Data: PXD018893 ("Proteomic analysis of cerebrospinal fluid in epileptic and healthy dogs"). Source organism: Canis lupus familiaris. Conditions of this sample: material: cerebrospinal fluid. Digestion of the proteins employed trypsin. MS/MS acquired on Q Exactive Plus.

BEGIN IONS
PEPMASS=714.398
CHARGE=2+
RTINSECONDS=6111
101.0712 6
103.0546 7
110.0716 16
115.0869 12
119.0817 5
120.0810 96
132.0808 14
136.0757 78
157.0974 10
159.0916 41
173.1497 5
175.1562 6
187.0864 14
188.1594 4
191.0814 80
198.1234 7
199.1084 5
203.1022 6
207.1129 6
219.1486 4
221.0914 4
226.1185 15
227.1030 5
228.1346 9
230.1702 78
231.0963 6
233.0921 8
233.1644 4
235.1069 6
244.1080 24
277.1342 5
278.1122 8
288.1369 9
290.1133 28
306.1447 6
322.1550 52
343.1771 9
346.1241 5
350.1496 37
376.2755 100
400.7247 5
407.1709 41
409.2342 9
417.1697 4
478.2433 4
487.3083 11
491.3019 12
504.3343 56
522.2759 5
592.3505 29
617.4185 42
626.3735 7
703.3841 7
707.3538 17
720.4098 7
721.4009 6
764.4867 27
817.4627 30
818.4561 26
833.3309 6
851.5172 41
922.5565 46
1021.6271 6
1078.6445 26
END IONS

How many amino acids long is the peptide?
The peptide has 10 residues.

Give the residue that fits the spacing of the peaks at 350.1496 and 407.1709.
Observed difference: 57.0213. Matching residue: glycine (G). Residue mass: 57.0215.

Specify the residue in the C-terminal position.
The residue is lysine (K).

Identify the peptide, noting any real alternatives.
{"YWGVASFLQK(+229.16)": "firm, 99%"}

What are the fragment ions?
376.2755: y1, 504.3343: y2, 617.4185: y3, 764.4867: y4, 851.5172: y5, 922.5565: y6, 1021.6271: y7, 1078.6445: y8, 350.1496: b2, 407.1709: b3, 487.3083: y2-NH3, 322.1550: a2, 157.0974: internal GV, 207.1129: internal SF-CO, 228.1346: internal GVA, 235.1069: internal SF, 244.1080: internal WG, 306.1447: internal ASF, 343.1771: internal WGV, 101.0712: imm(Q), 120.0810: imm(F), 136.0757: imm(Y), 159.0916: imm(W), 230.1702: intact tag

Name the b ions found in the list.
b2 and b3.

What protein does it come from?
Plasma retinol-binding protein (A0A8C0N622), residues 268 to 277 (shared; other genes: 3).

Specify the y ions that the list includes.
y1, y2, y3, y4, y5, y6, y7 and y8.

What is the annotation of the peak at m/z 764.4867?
Peak m/z 764.4867 -> y4: the last 4 residues (FLQK), charge 1+.